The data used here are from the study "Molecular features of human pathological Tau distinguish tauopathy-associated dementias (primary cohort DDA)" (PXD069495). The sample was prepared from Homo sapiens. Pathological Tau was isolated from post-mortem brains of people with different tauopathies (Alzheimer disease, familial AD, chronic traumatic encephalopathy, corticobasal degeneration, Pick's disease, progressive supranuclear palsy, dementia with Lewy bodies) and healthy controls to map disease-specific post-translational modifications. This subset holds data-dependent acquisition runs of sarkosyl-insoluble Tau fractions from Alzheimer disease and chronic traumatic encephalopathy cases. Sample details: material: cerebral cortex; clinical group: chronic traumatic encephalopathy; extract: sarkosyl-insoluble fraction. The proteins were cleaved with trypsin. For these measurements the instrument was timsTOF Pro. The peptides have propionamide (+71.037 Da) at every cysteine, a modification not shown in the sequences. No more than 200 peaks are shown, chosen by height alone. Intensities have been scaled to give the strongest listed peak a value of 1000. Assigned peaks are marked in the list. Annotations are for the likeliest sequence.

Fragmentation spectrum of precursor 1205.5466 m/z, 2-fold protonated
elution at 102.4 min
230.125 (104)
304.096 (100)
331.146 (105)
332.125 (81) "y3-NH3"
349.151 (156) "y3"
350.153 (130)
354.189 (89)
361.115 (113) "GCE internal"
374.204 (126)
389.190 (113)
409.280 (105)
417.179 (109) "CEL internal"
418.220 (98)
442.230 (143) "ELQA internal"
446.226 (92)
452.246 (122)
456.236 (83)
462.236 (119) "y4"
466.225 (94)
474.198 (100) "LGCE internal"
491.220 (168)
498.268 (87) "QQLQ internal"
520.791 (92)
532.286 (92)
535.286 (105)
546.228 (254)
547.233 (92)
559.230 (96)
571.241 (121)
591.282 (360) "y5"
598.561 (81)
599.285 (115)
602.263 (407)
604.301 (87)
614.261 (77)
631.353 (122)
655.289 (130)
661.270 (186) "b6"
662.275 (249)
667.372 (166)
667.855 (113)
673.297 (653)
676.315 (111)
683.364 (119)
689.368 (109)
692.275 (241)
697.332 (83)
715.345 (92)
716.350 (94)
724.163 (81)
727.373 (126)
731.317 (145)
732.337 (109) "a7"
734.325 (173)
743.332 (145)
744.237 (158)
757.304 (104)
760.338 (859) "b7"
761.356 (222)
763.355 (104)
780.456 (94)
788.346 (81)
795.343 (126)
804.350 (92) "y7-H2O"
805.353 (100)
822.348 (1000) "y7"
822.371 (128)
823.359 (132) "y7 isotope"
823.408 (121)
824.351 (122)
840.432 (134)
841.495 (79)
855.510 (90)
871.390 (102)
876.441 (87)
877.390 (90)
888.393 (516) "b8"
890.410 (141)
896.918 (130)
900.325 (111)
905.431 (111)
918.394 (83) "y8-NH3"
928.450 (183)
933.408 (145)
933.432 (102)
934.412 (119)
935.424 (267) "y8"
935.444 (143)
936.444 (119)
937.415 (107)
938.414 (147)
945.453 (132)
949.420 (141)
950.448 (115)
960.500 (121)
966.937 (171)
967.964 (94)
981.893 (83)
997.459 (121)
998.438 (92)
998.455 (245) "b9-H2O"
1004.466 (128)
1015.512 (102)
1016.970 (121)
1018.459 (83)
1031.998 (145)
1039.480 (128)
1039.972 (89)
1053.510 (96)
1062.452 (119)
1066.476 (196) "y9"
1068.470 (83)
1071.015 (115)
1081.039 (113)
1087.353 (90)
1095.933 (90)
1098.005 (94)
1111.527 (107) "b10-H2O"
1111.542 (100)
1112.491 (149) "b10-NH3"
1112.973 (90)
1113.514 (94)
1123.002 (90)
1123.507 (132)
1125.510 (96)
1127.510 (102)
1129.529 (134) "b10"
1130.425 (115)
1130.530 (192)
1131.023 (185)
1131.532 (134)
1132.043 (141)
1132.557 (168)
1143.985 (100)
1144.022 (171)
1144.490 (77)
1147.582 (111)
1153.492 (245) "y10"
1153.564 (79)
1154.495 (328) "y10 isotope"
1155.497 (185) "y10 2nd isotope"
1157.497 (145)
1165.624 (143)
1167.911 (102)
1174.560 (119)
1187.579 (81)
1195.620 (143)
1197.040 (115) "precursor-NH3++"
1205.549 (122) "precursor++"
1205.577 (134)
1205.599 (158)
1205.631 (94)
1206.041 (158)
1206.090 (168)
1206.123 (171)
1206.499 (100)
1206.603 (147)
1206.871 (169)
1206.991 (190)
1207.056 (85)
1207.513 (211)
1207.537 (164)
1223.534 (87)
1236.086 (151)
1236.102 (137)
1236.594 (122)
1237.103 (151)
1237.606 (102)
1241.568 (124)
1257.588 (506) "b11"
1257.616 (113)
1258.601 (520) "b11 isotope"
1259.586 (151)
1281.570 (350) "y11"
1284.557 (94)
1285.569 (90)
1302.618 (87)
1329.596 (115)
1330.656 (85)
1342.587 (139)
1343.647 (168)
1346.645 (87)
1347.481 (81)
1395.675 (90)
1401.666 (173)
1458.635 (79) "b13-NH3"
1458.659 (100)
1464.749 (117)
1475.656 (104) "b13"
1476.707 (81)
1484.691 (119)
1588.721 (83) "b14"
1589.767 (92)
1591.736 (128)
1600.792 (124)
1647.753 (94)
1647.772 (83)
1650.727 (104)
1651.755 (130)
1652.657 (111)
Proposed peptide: DLTSEDVQQLQSMLGCELQAM
ID confidence: 99%
Alternative assignments: nothing close
Modifications: only the fixed ones; Elemental formula: C98H164N26O38S3; Mass error: -3.1 ppm; Backbone bonds with an ion: 11 of 20; Protein match: cGMP-dependent 3',5'-cyclic phosphodiesterase (PDE2A, O00408); Protein positions: 310-330; Specificity: one end was not made by the enzyme; Order not shown by the fragments: D1-D6, Q9-L10, G15-C16, Q19-M21